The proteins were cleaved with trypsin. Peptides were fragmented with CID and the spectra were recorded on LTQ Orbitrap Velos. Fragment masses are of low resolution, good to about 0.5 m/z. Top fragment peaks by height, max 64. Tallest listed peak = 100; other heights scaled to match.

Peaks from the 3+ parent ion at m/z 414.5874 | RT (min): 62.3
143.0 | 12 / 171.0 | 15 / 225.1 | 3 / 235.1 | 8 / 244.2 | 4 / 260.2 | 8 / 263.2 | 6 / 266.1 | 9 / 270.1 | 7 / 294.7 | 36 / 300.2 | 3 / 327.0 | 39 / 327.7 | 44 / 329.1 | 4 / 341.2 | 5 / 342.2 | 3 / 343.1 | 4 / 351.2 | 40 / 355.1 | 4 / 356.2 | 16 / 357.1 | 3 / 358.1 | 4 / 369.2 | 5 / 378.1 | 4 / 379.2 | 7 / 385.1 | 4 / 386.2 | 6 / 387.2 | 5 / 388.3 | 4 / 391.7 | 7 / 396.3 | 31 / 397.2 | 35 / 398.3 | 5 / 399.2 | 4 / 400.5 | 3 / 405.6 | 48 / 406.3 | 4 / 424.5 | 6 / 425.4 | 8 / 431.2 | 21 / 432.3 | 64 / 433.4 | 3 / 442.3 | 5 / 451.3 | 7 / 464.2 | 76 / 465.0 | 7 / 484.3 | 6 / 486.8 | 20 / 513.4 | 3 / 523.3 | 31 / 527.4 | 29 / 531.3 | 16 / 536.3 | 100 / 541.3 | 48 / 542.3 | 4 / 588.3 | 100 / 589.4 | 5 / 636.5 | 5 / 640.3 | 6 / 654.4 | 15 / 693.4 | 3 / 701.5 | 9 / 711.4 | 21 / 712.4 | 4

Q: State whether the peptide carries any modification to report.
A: No, none to report.

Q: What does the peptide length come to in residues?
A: 13 residues long.

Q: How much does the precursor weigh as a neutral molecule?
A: It is 1240.740 Da, since (m/z − 1.00728) × 3 gives that value.

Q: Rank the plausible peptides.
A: GIVATVLGVGDIK - near certain

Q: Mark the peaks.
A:
143.0 → a2
171.0 → b2
260.2 → y2
266.1 → y5++
270.1 → b3
294.7 → y6++
327.7 → b7++
341.2 → b4
351.2 → y7++
356.2 → b8++
405.6 → b9++
432.3 → y4
433.4 → y4 13C
451.3 → y9++
486.8 → y10++
527.4 → y11-H2O++
531.3 → y5
536.3 → y11++
541.3 → b6
542.3 → b6 13C
588.3 → y6
589.4 → y6 13C
636.5 → b7-H2O
654.4 → b7
693.4 → b8-H2O
701.5 → y7
711.4 → b8
712.4 → b8 13C

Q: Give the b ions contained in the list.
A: b2, b3, b4, b6, b7, b8 and b9.

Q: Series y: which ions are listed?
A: y2, y4, y5, y6, y7, y9, y10 and y11.

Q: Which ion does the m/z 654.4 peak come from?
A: m/z 654.4 is b7: the first 7 residues (GIVATVL), charge 1+.

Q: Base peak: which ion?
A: At m/z 536.3: y11++, corresponding to the last 11 residues (VATVLGVGDIK), charge 2+.